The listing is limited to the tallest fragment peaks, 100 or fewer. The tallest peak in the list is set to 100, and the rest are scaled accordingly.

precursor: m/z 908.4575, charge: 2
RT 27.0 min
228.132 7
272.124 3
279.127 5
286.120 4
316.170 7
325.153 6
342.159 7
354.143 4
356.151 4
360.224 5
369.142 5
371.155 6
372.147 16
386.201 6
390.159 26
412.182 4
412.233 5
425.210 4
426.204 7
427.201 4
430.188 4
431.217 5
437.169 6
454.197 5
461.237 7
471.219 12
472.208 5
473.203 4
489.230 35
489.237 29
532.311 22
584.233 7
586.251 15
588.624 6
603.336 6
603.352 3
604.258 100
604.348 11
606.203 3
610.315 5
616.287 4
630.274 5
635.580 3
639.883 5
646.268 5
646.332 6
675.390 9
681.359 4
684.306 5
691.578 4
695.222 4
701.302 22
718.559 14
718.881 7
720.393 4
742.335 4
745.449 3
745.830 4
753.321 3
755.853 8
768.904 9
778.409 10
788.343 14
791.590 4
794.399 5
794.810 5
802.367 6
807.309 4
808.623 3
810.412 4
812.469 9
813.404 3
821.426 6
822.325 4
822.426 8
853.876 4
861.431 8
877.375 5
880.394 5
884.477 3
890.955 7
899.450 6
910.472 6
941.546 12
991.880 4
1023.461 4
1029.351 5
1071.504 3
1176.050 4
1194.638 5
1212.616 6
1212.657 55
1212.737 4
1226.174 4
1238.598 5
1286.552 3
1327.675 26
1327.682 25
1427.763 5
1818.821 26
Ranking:
  SSSQVDPSSPVAAAATAAAK	0.99
Mods: none
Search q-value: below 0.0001
From protein: Lipoprotein (CCNA_01445, A0A0H3C6J5)
Organism: Caulobacter vibrioides
Observed mass: 1814.900 Da
Peptide ends: one end was not made by the enzyme
Order not fixed by the main ion series: S3-Q4, P10-V11, A15-T16, A17-K20
Peak identities: 360.224 (y4) | 532.311 (y6) | 603.352 (y7) | 941.546 (y11) | 1212.657 (y14) | 1327.682 (y15) | 821.426 (y18++) | 390.159 (b4) | 489.230 (b5) | 604.258 (b6) | 701.302 (b7) | 788.343 (b8) | 1071.504 (b11) | 1194.638 (y14-H2O) | 768.904 (y17-H2O++) | 372.147 (b4-H2O) | 471.219 (b5-H2O) | 472.208 (b5-NH3) | 586.251 (b6-H2O) | 461.237 (a5) | 899.450 (precursor-H2O++) | 228.132 (QV internal) | 272.124 (PSS internal)

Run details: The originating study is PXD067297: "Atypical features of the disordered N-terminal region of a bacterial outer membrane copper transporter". The sample was obtained from Caulobacter vibrioides NA1000. Proteins were cut into peptides with trypsin. The instrument in this experiment was timsTOF Pro.